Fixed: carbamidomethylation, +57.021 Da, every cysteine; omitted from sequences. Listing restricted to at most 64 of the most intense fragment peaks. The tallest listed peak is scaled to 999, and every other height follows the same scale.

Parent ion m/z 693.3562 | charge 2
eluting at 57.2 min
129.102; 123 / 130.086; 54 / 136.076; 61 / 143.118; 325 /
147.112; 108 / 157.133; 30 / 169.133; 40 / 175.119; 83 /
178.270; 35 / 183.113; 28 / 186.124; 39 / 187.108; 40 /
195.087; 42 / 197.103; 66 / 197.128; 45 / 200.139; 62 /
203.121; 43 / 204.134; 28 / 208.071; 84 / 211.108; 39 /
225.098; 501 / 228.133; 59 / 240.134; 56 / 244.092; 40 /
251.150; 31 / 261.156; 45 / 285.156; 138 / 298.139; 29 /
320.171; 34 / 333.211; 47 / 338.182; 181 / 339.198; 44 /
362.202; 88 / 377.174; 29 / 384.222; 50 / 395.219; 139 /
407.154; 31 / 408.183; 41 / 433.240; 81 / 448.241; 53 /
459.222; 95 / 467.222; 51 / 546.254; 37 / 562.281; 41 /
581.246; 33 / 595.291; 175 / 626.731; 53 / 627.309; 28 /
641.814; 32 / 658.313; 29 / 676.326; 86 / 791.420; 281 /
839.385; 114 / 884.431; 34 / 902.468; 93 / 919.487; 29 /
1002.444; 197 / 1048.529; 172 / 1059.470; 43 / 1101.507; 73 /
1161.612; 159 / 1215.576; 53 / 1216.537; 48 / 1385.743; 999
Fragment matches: 147.11 is y_1; 333.21 is y_3; 448.24 is y_4; 919.49 is y_8; 1048.53 is y_9; 1161.61 is y_10; 225.10 is b_2; 338.18 is b_3; 467.22 is b_4; 595.29 is b_5; 129.10 is y_1-H2O; 130.09 is y_1-NH3; 902.47 is y_8-NH3; 320.17 is b_3-H2O; 197.10 is a_2; 459.22 is internal-PVFN[Deamidated]; 546.25 is internal-PVFN[Deamidated]S
Best match: SHLEQPVFN[Deamidated]SVK 98%
Calculated monoisotopic mass: 1384.6987 Da
Precursor mass error: -0.6 ppm
Neutral mass: 1384.698 Da
Order not shown by the fragments: S1-H2, P6-F8, S10-V11

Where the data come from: The sample: organism: Cuerna striata; material: spermatostyles (pooled from several males); extract: SDS-PAGE gel slice, in-gel tryptic digest; fraction: gel slice 2. Proteolysis: trypsin. Spectrometer: Orbitrap Fusion Lumos.